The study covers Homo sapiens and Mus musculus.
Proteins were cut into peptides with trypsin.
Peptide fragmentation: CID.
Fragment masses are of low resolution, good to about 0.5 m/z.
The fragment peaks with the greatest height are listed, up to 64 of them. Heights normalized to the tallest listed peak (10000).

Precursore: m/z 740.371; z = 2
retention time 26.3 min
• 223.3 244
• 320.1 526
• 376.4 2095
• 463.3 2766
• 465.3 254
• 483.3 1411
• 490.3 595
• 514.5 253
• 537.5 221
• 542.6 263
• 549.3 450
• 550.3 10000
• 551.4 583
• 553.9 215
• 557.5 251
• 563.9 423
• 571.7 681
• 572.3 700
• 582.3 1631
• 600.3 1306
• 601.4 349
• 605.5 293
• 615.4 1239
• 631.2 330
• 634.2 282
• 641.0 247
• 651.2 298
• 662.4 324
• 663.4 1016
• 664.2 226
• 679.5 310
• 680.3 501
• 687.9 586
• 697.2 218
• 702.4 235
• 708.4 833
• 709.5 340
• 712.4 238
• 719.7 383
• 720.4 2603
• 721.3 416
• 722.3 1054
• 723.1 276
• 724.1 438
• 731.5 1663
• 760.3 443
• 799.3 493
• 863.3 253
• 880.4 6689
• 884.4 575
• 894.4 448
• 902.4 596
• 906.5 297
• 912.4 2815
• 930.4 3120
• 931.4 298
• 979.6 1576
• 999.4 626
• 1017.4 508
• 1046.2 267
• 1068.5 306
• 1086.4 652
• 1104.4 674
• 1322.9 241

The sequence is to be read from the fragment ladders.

The 2+ precursor at m/z 740.371 corresponds to a neutral mass of 1478.727 Da.

y ions, from the C-terminus, starting at water plus a proton (19.018):
y1 376.4: +357.4 = K(+229.16)
y2 463.3: +86.9 = S
y3 550.3: +87.0 = S
y4 663.4: +113.1 = L/I
y5 720.4: +57.0 = G
y6 880.4: +160.0 = C(+57.02)
y7 979.6: +99.2 = V
End of the y ladder to MH+: 500.1 = a gap (residues unknown)

Series: b; read from: N-terminus; start: a proton (1.007):
b ion 600.3: +599.3 = a gap (residues unknown)
b ion 760.3: +160.0 = C(+57.02)
b ion 930.4: +170.1 = possibly A + V, or G + L/I
b ion 1017.4: +87.0 = S
b ion 1104.4: +87.0 = S
The gap from the last b ion to the whole peptide (MH+, less water) is 357.3, which corresponds to K(+229.16)

Putting the steps together: <500.1>VC(cam)GLSSK(tmt). This is not a full sequence. L stands for leucine or isoleucine, which have the same mass.

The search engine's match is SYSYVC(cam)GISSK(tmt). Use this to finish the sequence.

SYSY accounts for the 500.1 gap (calc. 500.191).
Whole peptide: calculated 1478.728 Da, measured 1478.727.

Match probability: 0.99
Peak labels:
  550.3 y3
  880.4 y6
  930.4 b8
  912.4 b8-H2O
  463.3 y2
  720.4 y5
  376.4 y1
  731.5 precursor-H2O^2
  582.3 b5-H2O
  979.6 y7
  483.3 b4-H2O
  600.3 b5
  615.4 y9^2
  663.4 y4
  1104.4 b10
  1086.4 b10-H2O
  999.4 b9-H2O
  902.4 a8
  490.3 y7^2
  551.4 y3 iso1
  320.1 b3-H2O
  1017.4 b9
  799.3 b7-H2O
  760.3 b6
  721.3 y5 iso1
  601.4 b5 iso1
  931.4 b8 iso1
  702.4 y5-H2O